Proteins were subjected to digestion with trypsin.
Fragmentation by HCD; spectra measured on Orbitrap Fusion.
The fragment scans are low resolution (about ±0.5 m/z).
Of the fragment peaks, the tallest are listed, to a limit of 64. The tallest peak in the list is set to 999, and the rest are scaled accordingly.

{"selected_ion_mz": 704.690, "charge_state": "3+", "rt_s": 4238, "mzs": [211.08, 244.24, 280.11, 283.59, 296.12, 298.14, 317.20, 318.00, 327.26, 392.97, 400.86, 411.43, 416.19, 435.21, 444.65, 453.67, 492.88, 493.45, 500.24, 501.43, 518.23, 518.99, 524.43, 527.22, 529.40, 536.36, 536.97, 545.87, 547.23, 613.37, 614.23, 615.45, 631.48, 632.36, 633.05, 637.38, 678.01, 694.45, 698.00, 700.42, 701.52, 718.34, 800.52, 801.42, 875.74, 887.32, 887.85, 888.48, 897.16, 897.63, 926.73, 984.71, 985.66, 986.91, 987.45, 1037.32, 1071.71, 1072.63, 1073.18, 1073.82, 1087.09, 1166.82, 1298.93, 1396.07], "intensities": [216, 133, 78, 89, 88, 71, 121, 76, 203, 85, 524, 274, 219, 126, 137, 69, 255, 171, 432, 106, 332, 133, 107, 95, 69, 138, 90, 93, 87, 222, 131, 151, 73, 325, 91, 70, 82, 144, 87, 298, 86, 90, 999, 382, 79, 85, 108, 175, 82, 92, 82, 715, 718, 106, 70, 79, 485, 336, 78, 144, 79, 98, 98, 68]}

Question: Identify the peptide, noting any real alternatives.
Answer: (+42.01)-MENTLSPLLSPSPASEVAAR
Match probability: 99%

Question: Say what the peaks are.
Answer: 317.20 (y3), 400.86 (y8(2+)), 416.19 (y4), 492.88 (y10(2+)), 500.24 (b4-H2O), 501.43 (b4-H2O 13C), 518.23 (b4), 536.36 (y11(2+)), 613.37 (b11(2+) or b5-H2O), 615.45 (y6-NH3), 631.48 (b5), 632.36 (y6), 698.00 (y14(2+)), 700.42 (b6-H2O), 701.52 (b6-H2O 13C), 718.34 (b6), 800.52 (y8), 801.42 (y8 13C), 887.32 (y9), 984.71 (y10), 1071.71 (y11), 1072.63 (y11 13C)